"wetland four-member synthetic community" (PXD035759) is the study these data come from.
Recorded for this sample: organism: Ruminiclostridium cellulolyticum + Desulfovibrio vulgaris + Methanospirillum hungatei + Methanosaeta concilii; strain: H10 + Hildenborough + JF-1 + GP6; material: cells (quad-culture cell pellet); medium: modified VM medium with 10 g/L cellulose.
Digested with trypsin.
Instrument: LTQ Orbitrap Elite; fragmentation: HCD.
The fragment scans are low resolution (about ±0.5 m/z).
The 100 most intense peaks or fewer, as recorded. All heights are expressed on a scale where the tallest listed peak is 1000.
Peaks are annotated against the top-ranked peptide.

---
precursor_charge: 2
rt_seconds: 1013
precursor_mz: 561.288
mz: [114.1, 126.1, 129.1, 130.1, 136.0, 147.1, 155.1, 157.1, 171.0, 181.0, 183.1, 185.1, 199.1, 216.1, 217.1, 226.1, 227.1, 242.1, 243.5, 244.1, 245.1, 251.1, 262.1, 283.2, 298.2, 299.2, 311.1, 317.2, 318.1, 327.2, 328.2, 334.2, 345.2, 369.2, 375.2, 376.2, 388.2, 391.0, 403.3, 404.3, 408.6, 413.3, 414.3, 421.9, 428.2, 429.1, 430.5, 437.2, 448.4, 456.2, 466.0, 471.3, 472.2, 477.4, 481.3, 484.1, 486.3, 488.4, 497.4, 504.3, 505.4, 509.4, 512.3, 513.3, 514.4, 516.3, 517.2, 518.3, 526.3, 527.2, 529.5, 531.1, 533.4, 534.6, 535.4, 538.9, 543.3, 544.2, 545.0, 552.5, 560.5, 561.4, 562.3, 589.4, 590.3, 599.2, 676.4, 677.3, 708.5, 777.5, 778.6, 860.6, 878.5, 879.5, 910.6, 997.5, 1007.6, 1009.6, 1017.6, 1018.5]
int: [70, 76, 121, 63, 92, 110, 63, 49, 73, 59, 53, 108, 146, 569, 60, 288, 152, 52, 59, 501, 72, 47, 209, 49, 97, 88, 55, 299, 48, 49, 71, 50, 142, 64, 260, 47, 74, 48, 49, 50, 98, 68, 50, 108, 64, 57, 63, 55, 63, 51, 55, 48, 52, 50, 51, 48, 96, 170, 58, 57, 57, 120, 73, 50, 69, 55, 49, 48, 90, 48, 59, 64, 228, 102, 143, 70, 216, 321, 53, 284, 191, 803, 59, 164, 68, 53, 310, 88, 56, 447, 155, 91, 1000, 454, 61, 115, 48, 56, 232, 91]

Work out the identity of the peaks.
y1 +K	147.1
y2 +D	262.1
y3 +L	375.2
y4 +I	488.4
y5 +T	589.4
y6 +S	676.4
y7 +T	777.5
y8 +T	878.5
y9 +E	1007.6
b2 +NE	244.1
b3 +T	345.2
b5 +TS	533.4
y1-H2O	129.1
y4-NH3	471.3
b2-H2O	226.1
b3-H2O	327.2
b3-NH3	328.2
b4-H2O	428.2
a2	216.1
a3	317.2
b8 or y8-H2O	860.6
parent-H2O 2+	552.5
y3 isotope	376.2
y5 isotope	590.3
y6 isotope	677.3
y7 isotope	778.6
y8 isotope	879.5

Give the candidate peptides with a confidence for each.
#1 NETTSTILDK (confidence 99%)

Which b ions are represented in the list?
b2, b3 and b5.

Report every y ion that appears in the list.
y1, y2, y3, y4, y5, y6, y7, y8 and y9.